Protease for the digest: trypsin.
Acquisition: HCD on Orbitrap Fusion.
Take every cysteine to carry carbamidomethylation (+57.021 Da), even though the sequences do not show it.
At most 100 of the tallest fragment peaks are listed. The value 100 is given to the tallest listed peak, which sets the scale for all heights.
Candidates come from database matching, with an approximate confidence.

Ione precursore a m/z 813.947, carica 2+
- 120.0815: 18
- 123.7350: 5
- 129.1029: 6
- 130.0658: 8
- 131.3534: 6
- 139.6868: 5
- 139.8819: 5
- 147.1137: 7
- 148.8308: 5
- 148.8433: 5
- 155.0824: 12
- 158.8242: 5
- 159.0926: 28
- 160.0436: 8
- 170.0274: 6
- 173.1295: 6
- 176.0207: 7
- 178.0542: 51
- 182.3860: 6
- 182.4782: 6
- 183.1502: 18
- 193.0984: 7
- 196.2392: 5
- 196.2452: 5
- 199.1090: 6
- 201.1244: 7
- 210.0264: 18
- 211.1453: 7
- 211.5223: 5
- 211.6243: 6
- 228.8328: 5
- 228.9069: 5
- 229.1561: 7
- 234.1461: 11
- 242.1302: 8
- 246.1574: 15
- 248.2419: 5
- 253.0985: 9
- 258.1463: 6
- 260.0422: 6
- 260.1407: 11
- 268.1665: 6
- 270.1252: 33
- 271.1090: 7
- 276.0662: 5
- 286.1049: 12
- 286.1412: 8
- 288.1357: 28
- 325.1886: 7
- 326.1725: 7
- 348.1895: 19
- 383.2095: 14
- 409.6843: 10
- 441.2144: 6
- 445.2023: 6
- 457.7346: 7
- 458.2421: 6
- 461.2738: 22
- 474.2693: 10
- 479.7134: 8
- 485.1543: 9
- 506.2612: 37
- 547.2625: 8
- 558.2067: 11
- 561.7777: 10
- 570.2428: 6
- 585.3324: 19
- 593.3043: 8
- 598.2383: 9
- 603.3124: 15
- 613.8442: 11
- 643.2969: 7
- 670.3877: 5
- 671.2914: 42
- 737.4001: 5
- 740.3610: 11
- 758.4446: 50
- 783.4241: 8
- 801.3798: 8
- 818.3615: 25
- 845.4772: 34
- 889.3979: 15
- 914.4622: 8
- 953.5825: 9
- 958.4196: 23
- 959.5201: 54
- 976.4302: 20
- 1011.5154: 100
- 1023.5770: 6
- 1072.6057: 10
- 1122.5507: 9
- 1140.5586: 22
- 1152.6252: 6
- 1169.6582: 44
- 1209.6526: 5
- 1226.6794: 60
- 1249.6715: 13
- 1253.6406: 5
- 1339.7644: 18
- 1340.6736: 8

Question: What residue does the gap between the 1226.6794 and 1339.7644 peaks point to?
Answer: The difference is 113.0850, which corresponds to leucine or isoleucine (L/I), residue mass 113.0841.

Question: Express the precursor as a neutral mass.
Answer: The value is 1625.879 Da, the product of (m/z − 1.00728) and 2.

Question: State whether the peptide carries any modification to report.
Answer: None to report.

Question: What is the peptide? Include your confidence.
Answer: WTLGPINSPTVLNSK
Certainty: near certain, 99%

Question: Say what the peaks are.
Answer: 129.1029 is y1-H2O+; 147.1137 is y1+; 159.0926 is immonium W; 234.1461 is y2+; 260.1407 is a2+; 268.1665 is internal LGP; 270.1252 is b2-H2O+; 286.1412 is internal SPT; 288.1357 is b2+; 325.1886 is internal PIN; 348.1895 is y3+; 383.2095 is b3-H2O+; 458.2421 is b4+; 461.2738 is y4+; 585.3324 is y11++; 613.8442 is y12++; 670.3877 is y13++; 758.4446 is y7+; 845.4772 is y8+; 959.5201 is y9+; 1072.6057 is y10+; 1152.6252 is y11-NH3+; 1169.6582 is y11+; 1209.6526 is y12-NH3+; 1226.6794 is y12+; 1339.7644 is y13+

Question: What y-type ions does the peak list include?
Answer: y1, y2, y3, y4, y7, y8, y9, y10, y11, y12 and y13.

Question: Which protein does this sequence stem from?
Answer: Cytochrome c551 peroxidase (ccpA, Q1Q0Y1, Kuenenia stuttgartiensis), residues 112 to 126.